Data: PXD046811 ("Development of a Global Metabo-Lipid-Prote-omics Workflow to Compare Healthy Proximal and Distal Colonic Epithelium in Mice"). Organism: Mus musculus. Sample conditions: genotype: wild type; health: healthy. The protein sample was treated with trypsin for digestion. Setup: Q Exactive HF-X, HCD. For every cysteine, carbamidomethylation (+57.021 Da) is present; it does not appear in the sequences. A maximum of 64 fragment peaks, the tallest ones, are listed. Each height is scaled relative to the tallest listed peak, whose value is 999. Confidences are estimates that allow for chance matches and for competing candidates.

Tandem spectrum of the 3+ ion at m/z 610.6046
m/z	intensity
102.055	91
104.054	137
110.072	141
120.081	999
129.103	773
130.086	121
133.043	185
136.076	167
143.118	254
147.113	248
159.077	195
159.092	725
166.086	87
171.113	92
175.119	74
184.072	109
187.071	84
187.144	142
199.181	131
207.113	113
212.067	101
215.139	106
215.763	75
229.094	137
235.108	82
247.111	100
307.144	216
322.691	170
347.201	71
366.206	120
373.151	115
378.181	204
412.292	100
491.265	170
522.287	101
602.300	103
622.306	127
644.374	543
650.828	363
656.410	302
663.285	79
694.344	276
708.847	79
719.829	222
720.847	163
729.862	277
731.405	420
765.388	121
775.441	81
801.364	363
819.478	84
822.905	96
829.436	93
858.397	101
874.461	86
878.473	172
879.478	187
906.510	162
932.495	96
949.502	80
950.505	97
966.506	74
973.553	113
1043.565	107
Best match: NNYLREEECMLACK
Estimated confidence: 0.99
Molecular formula: C74H120N22O26S3
Theoretical neutral mass: 1828.7906 Da
Intensity explained: 28%
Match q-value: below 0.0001
Source protein: Kunitz-type protease inhibitor 1 (Spint1, Q9R097)
Residues: 282-295
Precursor neutral mass: 1828.792 Da
Stretches of unproven order: R5-C9
Fragment annotation:
y1-H2O: 129.103
y12++: 801.364
y1: 147.113
y11++: 719.829
y2: 307.144
y3: 378.181
immonium C(cam): 133.043
y4: 491.265
immonium Y: 136.076
b2: 229.094
immonium M: 104.054
y5: 622.306
y1-NH3: 130.086
b2-NH3: 212.067
immonium E: 102.055
y10++: 663.285
Probable co-eluting peptide: DAWASPCHSYPLVATR, 3+, precursor 610.96. Ions: y1 175.119, b2 187.071, y3 347.201, b3 373.151, y6 656.410, y7 819.478, y8 906.510, y9 1043.565